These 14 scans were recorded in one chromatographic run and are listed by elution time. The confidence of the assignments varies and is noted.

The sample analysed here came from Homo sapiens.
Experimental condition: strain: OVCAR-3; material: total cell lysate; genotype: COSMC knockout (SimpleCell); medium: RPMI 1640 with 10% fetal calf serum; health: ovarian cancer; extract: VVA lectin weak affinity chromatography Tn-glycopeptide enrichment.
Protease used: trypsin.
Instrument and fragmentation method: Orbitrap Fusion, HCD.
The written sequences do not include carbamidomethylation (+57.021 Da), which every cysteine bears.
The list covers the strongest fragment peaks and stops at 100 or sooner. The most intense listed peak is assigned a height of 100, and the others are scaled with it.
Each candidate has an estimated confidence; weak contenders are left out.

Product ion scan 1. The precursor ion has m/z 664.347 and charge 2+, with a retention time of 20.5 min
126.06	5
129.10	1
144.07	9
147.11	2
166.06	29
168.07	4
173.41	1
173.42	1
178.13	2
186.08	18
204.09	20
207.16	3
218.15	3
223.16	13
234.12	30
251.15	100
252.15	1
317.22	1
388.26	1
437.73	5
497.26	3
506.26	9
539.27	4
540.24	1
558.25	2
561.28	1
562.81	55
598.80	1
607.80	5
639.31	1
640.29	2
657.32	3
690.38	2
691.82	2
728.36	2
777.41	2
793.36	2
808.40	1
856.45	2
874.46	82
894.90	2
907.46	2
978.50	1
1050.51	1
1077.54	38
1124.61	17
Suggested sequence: IHPS(+203.08)SNTAVAK
Posterior probability: 40%
Peak labels:
| m/z | ion |
|---|---|
| 147.11 | y1 |
| 218.15 | y2 |
| 317.22 | y3 |
| 388.26 | y4 |
| 690.38 | y7 |
| 1077.54 | y9 |
| 539.27 | y9²⁺ |
| 607.80 | y10²⁺ |
| 251.15 | b2 |
| 129.10 | y1-H2O |
| 598.80 | y10-H2O²⁺ |
| 223.16 | a2 |

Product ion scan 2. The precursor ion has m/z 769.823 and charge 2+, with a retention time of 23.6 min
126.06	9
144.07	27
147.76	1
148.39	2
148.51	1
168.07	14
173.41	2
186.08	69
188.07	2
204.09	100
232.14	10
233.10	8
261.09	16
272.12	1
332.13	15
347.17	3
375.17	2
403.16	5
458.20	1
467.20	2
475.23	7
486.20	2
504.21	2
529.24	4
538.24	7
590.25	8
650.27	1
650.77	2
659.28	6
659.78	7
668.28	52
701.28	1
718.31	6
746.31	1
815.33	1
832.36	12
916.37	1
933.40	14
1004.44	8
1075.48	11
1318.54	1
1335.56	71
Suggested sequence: no peptide assigned

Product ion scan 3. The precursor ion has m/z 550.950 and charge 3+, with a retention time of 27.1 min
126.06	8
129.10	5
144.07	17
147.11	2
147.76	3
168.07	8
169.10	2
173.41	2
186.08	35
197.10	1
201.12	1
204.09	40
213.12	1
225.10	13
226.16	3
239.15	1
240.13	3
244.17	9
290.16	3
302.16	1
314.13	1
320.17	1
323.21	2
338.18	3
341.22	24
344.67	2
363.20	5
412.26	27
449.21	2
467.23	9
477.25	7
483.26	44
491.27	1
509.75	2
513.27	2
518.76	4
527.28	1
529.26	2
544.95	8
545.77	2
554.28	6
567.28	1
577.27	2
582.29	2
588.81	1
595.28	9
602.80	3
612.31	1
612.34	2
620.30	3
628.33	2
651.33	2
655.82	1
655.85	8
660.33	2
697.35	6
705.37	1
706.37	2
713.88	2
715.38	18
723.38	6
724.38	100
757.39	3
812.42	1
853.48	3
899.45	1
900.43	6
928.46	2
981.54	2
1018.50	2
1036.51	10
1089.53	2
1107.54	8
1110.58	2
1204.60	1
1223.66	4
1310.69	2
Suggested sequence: no peptide assigned

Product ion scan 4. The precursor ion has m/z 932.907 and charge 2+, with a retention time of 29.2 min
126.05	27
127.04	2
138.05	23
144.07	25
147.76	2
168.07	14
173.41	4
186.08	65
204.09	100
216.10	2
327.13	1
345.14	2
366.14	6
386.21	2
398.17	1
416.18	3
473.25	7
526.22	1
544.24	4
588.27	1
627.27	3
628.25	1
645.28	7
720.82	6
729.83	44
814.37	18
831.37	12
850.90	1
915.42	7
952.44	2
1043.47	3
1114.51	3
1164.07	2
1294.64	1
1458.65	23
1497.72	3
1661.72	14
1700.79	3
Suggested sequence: not identified

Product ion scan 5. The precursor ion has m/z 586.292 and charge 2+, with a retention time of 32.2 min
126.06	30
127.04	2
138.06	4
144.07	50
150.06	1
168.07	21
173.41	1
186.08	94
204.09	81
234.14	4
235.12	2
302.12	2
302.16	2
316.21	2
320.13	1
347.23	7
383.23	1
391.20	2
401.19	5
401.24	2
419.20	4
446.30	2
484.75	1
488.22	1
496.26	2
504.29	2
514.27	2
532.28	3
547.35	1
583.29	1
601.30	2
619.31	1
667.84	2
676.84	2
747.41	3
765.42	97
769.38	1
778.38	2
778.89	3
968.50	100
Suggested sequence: MS(+203.08)T(+203.08)VLSK
Posterior probability: 35%
Peak labels:
| m/z | ion |
|---|---|
| 234.14 | y2 |
| 347.23 | y3 |
| 446.30 | y4 |

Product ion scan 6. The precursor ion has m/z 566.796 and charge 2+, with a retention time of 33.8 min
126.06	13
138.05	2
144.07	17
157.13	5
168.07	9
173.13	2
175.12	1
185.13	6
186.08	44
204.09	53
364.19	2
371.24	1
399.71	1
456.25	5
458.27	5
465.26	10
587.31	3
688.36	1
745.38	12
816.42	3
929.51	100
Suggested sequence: no confident match

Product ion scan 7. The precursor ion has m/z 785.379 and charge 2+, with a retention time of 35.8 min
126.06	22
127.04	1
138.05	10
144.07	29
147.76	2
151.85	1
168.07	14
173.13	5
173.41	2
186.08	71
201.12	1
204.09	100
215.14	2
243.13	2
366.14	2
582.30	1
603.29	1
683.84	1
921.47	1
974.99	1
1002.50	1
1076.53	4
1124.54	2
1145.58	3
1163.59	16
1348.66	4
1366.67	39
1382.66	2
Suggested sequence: unidentified

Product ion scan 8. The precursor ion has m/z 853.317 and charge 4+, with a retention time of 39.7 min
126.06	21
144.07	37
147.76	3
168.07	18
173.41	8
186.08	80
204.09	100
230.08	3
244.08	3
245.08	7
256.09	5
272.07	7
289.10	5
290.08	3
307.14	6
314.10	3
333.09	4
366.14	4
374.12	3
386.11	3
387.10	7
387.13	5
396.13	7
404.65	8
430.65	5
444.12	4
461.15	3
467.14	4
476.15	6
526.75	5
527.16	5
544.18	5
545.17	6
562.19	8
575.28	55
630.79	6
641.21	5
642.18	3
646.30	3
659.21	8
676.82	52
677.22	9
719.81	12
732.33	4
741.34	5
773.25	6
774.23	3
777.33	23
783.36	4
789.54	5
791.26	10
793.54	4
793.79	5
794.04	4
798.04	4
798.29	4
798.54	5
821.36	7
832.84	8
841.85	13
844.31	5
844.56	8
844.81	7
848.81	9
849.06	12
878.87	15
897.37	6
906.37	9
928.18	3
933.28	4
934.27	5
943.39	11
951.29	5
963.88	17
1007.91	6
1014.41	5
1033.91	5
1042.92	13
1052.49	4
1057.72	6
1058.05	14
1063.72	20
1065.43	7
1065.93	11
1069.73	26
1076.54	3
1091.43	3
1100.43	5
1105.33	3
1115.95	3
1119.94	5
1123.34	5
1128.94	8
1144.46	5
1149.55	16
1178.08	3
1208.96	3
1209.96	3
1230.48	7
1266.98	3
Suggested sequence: QCDGTDNCGDGT(+203.08)DEEDCEPPTAHTTHCK
Posterior probability: 70%
Peak labels:
| m/z | ion |
|---|---|
| 307.14 | y2 |
| 646.30 | y5 |
| 783.36 | y6 |
| 1052.49 | y9 |
| 526.75 | y9²⁺ |
| 1149.55 | y10 |
| 575.28 | y10²⁺ |
| 719.81 | y12²⁺ |
| 777.33 | y13²⁺ |
| 841.85 | y14²⁺ |
| 906.37 | y15²⁺ |
| 963.88 | y16²⁺ |
| 1115.95 | y17²⁺ |
| 1144.46 | y18²⁺ |
| 1230.48 | y20²⁺ |
| 289.10 | b2 |
| 461.15 | b4 |
| 562.19 | b5 |
| 677.22 | b6 |
| 791.26 | b7 |
| 951.29 | b8 |
| 1123.34 | b10 |
| 630.79 | y11-H2O²⁺ |
| 832.84 | y14-H2O²⁺ |
| 897.37 | y15-H2O²⁺ |
| 272.07 | b2-NH3 |
| 386.11 | b3-H2O |
| 387.10 | b3-NH3 |
| 444.12 | b4-NH3 |
| 544.18 | b5-H2O |
| 545.17 | b5-NH3 |
| 659.21 | b6-H2O |
| 773.25 | b7-H2O |
| 774.23 | b7-NH3 |
| 933.28 | b8-H2O |
| 934.27 | b8-NH3 |
| 1105.33 | b10-H2O |
| 848.81 | precursor-H2O⁴⁺ |
| 849.06 | precursor-NH3⁴⁺ |
| 230.08 | internal-GDG |
| 333.09 | internal-CDG |
| 374.12 | internal-DEE |

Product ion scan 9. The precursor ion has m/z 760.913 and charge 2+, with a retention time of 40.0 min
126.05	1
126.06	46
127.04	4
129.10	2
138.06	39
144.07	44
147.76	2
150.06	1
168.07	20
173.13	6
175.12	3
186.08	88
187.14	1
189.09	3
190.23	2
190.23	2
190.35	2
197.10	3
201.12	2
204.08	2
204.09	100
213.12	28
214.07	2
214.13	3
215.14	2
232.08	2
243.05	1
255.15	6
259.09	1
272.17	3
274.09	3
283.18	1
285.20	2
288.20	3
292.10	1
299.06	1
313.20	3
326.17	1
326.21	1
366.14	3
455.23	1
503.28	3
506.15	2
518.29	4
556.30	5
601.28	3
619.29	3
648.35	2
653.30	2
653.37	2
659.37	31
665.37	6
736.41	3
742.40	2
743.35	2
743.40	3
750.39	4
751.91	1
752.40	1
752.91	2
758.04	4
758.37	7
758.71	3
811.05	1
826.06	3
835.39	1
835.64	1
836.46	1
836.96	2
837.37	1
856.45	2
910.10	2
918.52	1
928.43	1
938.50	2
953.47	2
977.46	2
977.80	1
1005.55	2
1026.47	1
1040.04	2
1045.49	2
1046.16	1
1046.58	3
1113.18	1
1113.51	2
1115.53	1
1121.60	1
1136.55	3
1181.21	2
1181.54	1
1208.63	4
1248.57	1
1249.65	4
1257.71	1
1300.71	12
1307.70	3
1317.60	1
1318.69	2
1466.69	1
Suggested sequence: GRVPT(+203.08)AAPPAQPR
Posterior probability: 40%
Peak labels:
| m/z | ion |
|---|---|
| 175.12 | y1 |
| 272.17 | y2 |
| 665.37 | y6 |
| 736.41 | y7 |
| 556.30 | y9²⁺ |
| 1208.63 | y10 |
| 1307.70 | y11 |
| 214.13 | b2 |
| 313.20 | b3 |
| 856.45 | b7 |
| 1121.60 | b10 |
| 1249.65 | b11 |
| 255.15 | y2-NH3 |
| 648.35 | y6-NH3 |
| 197.10 | b2-NH3 |
| 285.20 | a3 |
| 751.91 | precursor-H2O²⁺ |
| 752.40 | precursor-NH3²⁺ |
| 752.91 | precursor-NH3²⁺ isotope |

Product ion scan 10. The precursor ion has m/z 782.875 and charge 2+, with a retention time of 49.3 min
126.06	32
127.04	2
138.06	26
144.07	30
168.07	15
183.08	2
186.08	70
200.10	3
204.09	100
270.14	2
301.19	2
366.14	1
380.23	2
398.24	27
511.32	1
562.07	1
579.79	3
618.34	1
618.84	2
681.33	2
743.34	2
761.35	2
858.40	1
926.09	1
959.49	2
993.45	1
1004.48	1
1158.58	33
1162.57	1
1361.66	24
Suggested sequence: AQS(+203.08)MET(+203.08)LPPGK
Posterior probability: 35%
Peak labels:
| m/z | ion |
|---|---|
| 301.19 | y3 |
| 398.24 | y4 |
| 511.32 | y5 |
| 200.10 | b2 |
| 380.23 | y4-H2O |
| 183.08 | b2-NH3 |

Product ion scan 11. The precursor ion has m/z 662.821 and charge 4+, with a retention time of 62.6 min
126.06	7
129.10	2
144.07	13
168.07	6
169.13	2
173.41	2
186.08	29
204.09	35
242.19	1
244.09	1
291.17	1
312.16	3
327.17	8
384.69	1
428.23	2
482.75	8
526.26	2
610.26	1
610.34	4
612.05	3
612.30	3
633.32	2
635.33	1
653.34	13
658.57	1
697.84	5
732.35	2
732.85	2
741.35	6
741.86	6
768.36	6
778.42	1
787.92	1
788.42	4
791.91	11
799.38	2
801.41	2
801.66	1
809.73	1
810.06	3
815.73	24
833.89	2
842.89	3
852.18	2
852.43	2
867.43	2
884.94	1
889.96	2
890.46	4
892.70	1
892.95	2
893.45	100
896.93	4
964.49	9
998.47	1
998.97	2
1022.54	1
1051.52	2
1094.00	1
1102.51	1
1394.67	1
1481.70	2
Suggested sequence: LKQSRFFDEN(+203.08)ESPVDPQHGSK
Posterior probability: 35%
Other contenders: LKQSRFFDENES(+203.08)PVDPQHGSK - 35%; LKQS(+203.08)RFFDENESPVDPQHGSK - 5%
Peak labels (best match):
| m/z | ion |
|---|---|
| 291.17 | y3 |
| 428.23 | y4 |
| 653.34 | y6 |
| 327.17 | y6²⁺ |
| 768.36 | y7 |
| 384.69 | y7²⁺ |
| 867.43 | y8 |
| 964.49 | y9 |
| 482.75 | y9²⁺ |
| 1051.52 | y10 |
| 526.26 | y10²⁺ |
| 242.19 | b2 |
| 1022.54 | b8 |
| 799.38 | b11²⁺ |
| 842.89 | b12²⁺ |
| 998.47 | b15²⁺ |
| 129.10 | y1-H2O |
| 635.33 | y6-H2O |
| 833.89 | b12-H2O²⁺ |
| 1102.51 | b17-NH3²⁺ |
| 658.57 | precursor-NH3⁴⁺ |
| 998.97 | b15²⁺ isotope |

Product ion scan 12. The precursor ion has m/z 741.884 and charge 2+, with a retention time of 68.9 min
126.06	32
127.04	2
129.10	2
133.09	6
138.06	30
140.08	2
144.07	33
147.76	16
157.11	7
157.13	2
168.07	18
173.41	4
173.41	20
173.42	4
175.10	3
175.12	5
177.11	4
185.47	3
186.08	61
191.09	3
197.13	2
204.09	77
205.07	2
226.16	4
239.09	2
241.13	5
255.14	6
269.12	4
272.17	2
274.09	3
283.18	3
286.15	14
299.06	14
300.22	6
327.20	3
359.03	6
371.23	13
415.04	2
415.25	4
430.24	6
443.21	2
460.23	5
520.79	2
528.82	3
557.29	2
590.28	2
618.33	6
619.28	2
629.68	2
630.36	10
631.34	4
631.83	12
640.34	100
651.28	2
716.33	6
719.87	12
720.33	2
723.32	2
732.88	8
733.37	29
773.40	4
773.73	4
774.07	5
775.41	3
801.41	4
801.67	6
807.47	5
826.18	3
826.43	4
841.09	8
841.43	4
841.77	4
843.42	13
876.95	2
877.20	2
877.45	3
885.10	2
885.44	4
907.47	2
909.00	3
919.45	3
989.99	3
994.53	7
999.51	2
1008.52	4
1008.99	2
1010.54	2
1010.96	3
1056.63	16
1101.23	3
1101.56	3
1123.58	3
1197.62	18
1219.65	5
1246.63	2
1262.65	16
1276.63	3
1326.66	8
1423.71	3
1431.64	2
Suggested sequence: REPTYFLT(+203.08)PR
Posterior probability: 40%
Peak labels:
| m/z | ion |
|---|---|
| 175.12 | y1 |
| 272.17 | y2 |
| 999.51 | y6 |
| 1197.62 | y8 |
| 1326.66 | y9 |
| 286.15 | b2 |
| 907.47 | b7 |
| 157.11 | y1-H2O |
| 255.14 | y2-NH3 |
| 269.12 | b2-NH3 |
| 732.88 | precursor-H2O²⁺ |
| 733.37 | precursor-NH3²⁺ |

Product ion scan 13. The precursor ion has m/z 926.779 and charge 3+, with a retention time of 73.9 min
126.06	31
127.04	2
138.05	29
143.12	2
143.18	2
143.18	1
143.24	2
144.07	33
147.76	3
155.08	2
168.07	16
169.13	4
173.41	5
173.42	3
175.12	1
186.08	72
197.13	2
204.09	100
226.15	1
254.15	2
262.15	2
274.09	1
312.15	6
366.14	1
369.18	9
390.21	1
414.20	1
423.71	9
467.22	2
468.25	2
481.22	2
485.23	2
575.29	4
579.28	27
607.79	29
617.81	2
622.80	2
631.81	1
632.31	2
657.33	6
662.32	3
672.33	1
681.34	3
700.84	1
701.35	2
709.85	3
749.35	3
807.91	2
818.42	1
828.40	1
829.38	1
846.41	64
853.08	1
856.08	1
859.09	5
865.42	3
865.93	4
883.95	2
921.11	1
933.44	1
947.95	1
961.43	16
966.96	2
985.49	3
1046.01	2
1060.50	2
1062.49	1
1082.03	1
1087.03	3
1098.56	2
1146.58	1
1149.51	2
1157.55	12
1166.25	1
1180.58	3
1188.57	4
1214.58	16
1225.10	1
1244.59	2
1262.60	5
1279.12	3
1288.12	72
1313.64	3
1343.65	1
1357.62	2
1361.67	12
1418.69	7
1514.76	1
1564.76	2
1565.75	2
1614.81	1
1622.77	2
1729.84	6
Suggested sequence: unknown

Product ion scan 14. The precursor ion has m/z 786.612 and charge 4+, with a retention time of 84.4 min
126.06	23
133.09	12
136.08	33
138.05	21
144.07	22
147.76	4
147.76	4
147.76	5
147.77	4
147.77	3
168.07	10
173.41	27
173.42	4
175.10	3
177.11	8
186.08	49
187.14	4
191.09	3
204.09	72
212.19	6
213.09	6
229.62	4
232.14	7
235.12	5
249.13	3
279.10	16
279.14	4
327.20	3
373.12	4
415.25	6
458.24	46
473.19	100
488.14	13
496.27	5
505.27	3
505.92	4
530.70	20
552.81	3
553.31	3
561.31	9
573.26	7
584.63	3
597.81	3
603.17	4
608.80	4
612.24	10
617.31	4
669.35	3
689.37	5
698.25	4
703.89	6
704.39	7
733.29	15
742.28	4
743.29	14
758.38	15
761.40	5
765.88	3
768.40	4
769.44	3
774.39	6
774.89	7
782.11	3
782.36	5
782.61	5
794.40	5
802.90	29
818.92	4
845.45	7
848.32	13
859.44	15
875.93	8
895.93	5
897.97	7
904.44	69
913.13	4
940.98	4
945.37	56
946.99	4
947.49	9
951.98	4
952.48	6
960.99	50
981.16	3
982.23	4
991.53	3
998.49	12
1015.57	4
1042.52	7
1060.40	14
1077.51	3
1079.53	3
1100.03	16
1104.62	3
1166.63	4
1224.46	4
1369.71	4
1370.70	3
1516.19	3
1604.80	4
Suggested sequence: no confident match